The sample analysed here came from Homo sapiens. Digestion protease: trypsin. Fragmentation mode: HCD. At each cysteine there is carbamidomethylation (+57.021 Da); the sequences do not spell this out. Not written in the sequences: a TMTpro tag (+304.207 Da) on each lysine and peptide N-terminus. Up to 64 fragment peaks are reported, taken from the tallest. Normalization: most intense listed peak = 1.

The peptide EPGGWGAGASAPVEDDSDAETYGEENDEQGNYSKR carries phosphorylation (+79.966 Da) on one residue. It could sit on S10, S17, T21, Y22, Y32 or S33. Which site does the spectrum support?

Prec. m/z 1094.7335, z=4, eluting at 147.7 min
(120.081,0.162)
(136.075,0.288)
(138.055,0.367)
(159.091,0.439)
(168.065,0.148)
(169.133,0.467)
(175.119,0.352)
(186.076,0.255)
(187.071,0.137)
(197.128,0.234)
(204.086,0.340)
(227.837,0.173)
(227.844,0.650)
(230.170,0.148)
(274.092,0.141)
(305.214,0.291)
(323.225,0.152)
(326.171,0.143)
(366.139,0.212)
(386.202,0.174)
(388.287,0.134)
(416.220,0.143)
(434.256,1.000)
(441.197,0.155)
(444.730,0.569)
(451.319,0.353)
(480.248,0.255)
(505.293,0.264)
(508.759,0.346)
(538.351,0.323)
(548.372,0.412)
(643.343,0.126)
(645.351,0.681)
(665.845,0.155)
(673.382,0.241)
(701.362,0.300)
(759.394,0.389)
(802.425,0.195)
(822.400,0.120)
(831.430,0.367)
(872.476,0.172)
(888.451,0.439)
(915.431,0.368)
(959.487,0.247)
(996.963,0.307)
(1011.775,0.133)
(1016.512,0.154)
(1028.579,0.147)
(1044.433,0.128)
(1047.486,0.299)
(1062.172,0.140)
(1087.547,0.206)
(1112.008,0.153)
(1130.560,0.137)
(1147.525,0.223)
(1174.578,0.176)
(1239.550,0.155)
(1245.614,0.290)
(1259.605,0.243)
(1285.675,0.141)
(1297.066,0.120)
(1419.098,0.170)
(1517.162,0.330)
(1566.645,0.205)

The modification is placed on S17, which gives EPGGWGAGASAPVEDDS[Phospho]DAETYGEENDEQGNYSKR. Checked against y15++ at 1047.486, y16++ at 1112.008 and y17++ at 1147.525: S17 fits, no fit for T21. Fits S17, not Y22: y14++ at 996.963, y15++ at 1047.486 and y17++ at 1147.525. It is S17, and not S10, that fits y24+++ at 1044.433, b10 at 1174.578 and b11 at 1245.614.

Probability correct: 99%
Peak labels: {"136.075": "imm Y", "159.091": "imm W", "169.133": "internal PV-CO", "175.119": "y1", "187.071": "internal DA", "197.128": "internal PV", "305.214": "cleaved tag", "326.171": "internal PVE", "434.256": "b1", "441.197": "internal PVED", "643.343": "y8++", "645.351": "b4", "822.400": "y11++", "831.430": "b5", "888.451": "b6", "915.431": "y13++", "959.487": "b7", "996.963": "y14++", "1016.512": "b8", "1028.579": "y6", "1044.433": "y24+++", "1047.486": "y15++", "1087.547": "b9", "1112.008": "y16++", "1147.525": "y17++", "1174.578": "b10", "1239.550": "y19-H3PO4++", "1245.614": "b11", "1285.675": "y8", "1297.066": "y20-H3PO4++", "1419.098": "y22-H3PO4++", "1517.162": "y24-H3PO4++"}